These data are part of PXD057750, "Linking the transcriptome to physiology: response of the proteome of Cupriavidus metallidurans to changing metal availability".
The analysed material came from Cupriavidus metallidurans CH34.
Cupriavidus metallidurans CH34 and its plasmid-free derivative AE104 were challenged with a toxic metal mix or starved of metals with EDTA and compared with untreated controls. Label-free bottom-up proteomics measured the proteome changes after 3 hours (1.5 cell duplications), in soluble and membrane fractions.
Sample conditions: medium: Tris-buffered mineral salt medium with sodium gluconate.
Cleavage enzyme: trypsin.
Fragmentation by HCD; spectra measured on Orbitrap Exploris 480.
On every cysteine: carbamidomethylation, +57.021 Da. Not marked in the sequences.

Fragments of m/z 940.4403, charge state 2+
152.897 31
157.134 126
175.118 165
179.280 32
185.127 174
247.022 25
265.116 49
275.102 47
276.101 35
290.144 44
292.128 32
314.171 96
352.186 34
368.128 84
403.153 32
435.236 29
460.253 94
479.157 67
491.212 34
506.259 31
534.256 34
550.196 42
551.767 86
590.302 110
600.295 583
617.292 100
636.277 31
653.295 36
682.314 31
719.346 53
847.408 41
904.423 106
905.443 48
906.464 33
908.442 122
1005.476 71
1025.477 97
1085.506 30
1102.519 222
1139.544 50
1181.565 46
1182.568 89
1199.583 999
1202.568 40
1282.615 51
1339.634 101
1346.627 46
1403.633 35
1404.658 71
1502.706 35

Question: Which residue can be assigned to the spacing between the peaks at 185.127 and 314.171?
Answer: The gap amounts to 129.044; the matching residue is glutamate (E) at residue mass 129.043.

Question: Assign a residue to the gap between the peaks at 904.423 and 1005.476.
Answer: Observed 101.053, residue mass 101.048, matched to threonine (T).

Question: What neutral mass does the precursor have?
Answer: Neutral mass = 2 × (m/z − 1.00728) = 1878.866 Da.

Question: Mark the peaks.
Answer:
* 175.118 = y1
* 290.144 = y2
* 460.253 = y4
* 847.408 = y8
* 904.423 = y9
* 1005.476 = y10
* 1102.519 = y11
* 551.767 = y11(2+)
* 1199.583 = y12
* 600.295 = y12(2+)
* 1346.627 = y13
* 1403.633 = y14
* 185.127 = b2
* 314.171 = b3
* 534.256 = b5
* 1085.506 = y11-17
* 1181.565 = y12-18
* 1182.568 = y12-17
* 1282.615 = y13-64
* 1339.634 = y14-64
* 1502.706 = y15-64
* 617.292 = b6-64
* 157.134 = a2
* 506.259 = a5
* 908.442 = prec-64(2+)
* 368.128 = int(YGM(+15.99))

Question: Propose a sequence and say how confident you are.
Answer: {"ALEYGM(+15.99)PPTGGCGIGIDR": "secure"}

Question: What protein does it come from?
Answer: Lysine--tRNA ligase (lysS, Q1LPK6), residues 474 to 491.